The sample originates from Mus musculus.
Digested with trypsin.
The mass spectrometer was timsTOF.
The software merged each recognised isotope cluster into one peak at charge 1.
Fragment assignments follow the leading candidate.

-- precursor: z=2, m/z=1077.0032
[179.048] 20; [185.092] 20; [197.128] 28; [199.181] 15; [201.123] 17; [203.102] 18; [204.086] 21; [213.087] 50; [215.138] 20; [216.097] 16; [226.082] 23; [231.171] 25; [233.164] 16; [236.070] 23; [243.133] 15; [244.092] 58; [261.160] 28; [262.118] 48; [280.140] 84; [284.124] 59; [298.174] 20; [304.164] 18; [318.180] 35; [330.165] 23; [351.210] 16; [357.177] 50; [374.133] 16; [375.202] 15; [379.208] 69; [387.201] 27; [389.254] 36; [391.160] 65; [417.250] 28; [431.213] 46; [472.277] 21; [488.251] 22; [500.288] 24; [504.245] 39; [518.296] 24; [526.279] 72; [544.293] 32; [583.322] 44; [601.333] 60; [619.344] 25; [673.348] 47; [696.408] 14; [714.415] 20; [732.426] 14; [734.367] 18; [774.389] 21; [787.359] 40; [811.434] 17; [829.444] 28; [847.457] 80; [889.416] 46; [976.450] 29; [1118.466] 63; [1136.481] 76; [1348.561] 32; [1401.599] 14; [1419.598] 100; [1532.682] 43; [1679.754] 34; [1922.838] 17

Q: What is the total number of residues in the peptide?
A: It has 19 residues.

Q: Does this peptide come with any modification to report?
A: The answer is yes: carbamidomethylation on C10.

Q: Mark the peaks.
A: y2 = 231.171; b3 = 280.140; PDA internal = 284.124; NEL internal = 357.177; LFN internal = 375.202; b4 = 379.208; FNE internal = 391.160; LFNE internal = 504.245; b5 = 526.279; b6 = 673.348; b7 = 774.389; b8 = 889.416; b9 = 976.450; b10-18 = 1118.466; b10 = 1136.481; b12 = 1348.561; b13-18 = 1401.599; b13 = 1419.598; b14 = 1532.682; b15 = 1679.754; b17 = 1922.838

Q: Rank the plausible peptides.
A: AAHVFFTDSC[+57.0215]PDALFNELV (confidence 99%)

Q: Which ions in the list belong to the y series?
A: y2.